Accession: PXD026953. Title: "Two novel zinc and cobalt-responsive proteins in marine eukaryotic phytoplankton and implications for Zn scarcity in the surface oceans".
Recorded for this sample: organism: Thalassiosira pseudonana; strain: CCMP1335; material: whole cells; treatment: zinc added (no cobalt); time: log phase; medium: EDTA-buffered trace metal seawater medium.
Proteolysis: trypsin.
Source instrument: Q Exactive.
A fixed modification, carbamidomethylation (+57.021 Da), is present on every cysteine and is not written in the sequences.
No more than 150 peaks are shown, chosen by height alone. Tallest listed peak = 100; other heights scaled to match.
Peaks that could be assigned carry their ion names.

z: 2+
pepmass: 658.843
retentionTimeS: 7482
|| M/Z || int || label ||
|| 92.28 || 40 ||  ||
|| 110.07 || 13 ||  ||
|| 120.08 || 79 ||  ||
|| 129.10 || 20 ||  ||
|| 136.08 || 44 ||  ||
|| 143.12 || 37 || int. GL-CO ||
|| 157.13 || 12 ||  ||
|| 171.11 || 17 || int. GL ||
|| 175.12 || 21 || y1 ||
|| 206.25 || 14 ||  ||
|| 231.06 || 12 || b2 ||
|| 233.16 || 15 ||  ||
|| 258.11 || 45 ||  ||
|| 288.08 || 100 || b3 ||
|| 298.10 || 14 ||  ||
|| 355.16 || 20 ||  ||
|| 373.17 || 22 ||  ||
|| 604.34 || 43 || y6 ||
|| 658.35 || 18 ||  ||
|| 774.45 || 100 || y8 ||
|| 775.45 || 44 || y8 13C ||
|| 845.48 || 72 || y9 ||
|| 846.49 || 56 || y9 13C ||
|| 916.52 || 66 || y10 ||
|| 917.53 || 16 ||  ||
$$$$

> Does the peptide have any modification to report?
None.

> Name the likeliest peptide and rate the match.
DDGLAAGIASVATR
P(correct): 0.99

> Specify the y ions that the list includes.
y1, y6, y8, y9 and y10.

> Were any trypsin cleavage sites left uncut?
None were missed.